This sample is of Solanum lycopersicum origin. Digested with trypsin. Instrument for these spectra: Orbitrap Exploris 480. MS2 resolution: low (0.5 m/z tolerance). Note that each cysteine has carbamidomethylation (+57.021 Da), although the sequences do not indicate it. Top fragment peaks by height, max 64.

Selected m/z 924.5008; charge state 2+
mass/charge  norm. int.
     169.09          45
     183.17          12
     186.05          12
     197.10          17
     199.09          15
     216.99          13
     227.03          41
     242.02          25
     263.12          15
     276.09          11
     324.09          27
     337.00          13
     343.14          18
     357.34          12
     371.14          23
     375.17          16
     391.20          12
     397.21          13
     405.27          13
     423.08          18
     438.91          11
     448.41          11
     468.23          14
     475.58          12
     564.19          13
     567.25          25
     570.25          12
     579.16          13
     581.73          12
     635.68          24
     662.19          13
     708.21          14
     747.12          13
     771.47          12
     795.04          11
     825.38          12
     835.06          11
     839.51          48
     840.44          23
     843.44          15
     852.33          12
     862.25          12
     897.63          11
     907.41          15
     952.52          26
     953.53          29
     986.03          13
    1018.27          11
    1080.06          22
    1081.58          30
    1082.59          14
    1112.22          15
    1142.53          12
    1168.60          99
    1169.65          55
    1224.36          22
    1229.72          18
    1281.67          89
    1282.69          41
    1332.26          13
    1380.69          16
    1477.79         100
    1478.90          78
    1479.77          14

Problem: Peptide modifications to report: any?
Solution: Nope.

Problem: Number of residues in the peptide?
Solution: A total of 17 residues.

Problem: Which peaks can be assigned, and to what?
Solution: b3 at 242.02 | y2 at 276.09 | a4 at 343.14 | b4 at 371.14 | y3 at 375.17 | b5 at 468.23 | b6 at 567.25 | y7 at 839.51 | y7 13C at 840.44 | y8 at 952.52 | y9 at 1081.58 | y9 13C at 1082.59 | y10 at 1168.60 | y10 13C at 1169.65 | y11 at 1281.67 | y11 13C at 1282.69 | y12 at 1380.69 | y13 at 1477.79 | y13 13C at 1478.90

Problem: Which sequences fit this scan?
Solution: SGPEPVLSELGFFLVTR (0.99)

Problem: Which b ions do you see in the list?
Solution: b3, b4, b5 and b6.

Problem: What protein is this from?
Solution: Protein GPR107 (LOC101247112, A0A3Q7FMM0), residues 65 to 81.

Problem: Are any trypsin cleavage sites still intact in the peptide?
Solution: None were missed.

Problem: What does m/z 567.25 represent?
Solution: The peak at m/z 567.25 is assigned to b6, which represents the first 6 residues (SGPEPV), charge 1+.